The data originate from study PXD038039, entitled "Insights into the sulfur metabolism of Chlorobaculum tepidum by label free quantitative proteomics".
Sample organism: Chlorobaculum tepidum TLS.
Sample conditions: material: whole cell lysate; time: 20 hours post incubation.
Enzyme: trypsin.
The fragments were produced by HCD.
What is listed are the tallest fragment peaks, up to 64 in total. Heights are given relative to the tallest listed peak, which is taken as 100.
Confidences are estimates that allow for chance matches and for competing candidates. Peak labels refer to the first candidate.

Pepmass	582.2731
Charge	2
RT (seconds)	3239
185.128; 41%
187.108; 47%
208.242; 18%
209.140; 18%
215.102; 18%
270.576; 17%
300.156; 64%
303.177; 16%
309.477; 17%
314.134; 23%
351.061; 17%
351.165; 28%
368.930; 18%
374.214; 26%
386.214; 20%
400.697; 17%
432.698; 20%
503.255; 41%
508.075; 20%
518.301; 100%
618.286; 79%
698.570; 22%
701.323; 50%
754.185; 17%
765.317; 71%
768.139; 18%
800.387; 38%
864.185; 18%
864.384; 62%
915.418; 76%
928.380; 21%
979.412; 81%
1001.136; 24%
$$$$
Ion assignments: 303.177 y3 | 374.214 y4 | 503.255 y5 | 618.286 y6 | 765.317 y7 | 864.384 y8 | 432.698 y8^2 | 979.412 y9 | 185.128 b2 | 300.156 b3 | 701.323 y7-64 | 800.387 y8-64 | 400.697 y8-64^2 | 915.418 y9-64 | 187.108 internal DV-28 | 215.102 internal DV
Best hit: AIDVM[Oxidation]DEAGAR 99%
Monoisotopic mass: 1162.5288 Da; Intensity explained: 64%; Backbone bonds with an ion: 7 of 10; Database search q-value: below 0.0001; Protein match: ATP-dependent Clp protease, ATP-binding subunit ClpC (clpC, Q8KFX9); Location: 413-423; Taxon: Chlorobaculum tepidum; Measured neutral mass: 1162.532 Da